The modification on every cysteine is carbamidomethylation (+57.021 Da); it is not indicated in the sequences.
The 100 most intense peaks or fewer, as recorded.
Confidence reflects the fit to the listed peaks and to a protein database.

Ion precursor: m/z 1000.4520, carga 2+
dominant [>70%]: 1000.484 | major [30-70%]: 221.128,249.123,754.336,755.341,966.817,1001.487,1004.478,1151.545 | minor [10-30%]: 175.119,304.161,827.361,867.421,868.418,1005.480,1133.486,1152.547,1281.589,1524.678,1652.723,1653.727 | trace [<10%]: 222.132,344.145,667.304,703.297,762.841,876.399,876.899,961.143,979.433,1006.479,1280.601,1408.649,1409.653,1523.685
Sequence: TFVEDQEFHISSFEER
Assignment confidence: 0.99
Mods: none
Chemical formula: C89H126N22O31
Theoretical neutral mass: 1998.8959 Da
Precursor error: -3.2 ppm
Bonds covered: 12 of 15
Taxon: Mus musculus
Precursor neutral mass: 1998.889 Da
Fragment ions:
175.119  y(1)
221.128  a(2)
222.132  a(2) isotope
249.123  b(2)
304.161  y(2)
344.145  int. VED
667.304  y(5)
703.297  b(6)-NH3
754.336  y(6)
755.341  y(6) isotope
867.421  y(7)
868.418  y(7) isotope
876.399  y(14) 2+
876.899  y(14) 2+ isotope
1004.478  y(8)
1005.480  y(8) isotope
1006.479  y(8) 2nd isotope
1133.486  b(9)
1151.545  y(9)
1152.547  y(9) isotope
1280.601  y(10)
1408.649  y(11)
1409.653  y(11) isotope
1523.685  y(12)
1652.723  y(13)
1653.727  y(13) isotope

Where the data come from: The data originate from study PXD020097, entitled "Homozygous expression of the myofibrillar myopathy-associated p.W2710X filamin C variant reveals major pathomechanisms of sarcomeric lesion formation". Sampled organism(s): Mus musculus. Sample conditions: material: soleus muscle fiber sarcoplasm, laser-microdissected; extract: tryptic digest. The protein sample was treated with trypsin for digestion. The measurements were made on Q Exactive.